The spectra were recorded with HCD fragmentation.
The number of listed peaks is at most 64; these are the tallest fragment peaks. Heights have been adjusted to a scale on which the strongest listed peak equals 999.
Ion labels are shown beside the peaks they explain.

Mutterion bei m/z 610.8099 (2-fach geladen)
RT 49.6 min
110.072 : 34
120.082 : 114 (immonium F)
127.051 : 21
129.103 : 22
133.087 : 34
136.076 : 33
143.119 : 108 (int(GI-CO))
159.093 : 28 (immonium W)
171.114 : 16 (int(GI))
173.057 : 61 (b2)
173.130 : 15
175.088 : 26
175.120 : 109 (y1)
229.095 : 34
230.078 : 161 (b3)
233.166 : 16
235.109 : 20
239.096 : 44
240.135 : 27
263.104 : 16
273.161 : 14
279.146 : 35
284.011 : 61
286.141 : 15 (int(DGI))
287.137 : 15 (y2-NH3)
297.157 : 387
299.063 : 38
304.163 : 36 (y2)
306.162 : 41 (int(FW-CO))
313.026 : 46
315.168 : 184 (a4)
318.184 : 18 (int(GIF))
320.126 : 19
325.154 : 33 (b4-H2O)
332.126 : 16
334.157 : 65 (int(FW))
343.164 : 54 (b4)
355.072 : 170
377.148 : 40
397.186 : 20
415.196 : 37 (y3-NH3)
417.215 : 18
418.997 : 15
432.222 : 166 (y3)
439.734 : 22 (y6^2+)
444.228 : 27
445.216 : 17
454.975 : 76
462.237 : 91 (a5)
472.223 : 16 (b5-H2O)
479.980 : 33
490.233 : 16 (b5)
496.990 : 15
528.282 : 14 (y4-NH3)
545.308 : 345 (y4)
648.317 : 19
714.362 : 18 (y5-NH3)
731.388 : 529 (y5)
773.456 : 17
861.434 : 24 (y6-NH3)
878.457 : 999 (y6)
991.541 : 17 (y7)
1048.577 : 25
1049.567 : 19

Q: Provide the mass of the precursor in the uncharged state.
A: Taking the proton mass 1.00728 off the m/z and then multiplying by 2 gives 1219.605 Da.

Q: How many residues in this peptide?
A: It has 10 residues.

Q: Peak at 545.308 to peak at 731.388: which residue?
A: Spacing 186.080 -> tryptophan (W), residue mass 186.079.

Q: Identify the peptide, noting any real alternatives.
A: GDGIFWIQER, probability 0.99

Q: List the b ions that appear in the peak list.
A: b2, b3, b4 and b5.

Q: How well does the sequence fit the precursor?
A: Error +5.5 ppm vs. calculated m/z 610.8066.

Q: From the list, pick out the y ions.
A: y1, y2, y3, y4, y5, y6 and y7.